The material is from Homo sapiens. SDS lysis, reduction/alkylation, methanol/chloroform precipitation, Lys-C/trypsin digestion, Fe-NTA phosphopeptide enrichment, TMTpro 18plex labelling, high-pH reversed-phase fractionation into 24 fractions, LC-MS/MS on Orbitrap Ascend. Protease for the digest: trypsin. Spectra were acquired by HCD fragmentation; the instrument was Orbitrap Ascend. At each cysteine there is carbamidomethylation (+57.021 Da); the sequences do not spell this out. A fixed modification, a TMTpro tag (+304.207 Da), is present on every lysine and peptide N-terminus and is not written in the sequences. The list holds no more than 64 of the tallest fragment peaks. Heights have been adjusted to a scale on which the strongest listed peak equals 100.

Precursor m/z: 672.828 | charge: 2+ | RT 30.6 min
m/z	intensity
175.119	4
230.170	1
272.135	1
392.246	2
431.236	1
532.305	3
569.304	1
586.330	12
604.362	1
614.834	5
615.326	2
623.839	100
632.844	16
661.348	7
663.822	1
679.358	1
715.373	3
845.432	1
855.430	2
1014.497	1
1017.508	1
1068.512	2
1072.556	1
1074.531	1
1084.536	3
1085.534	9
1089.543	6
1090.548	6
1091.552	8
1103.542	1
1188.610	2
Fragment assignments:
175.119 y1 +R
586.330 y5
715.373 y6 +E
392.246 b1 +S
272.135 y2-NH3
569.304 y5-NH3
855.430 y8-H3PO4
532.305 b3-H3PO4
661.348 b4-H3PO4
845.432 b6-H3PO4
1072.556 b8-H3PO4
623.839 parent-H3PO4++
663.822 parent-H2O++
What it could be:
1. SAS(ph)EPSLNR 99%
Mods: phosphorylation on S3
Theoretical neutral mass: 1343.6407 Da
Share of listed intensity explained: 67%
Cleavages seen: 4 of 8
Observed mass: 1343.641 Da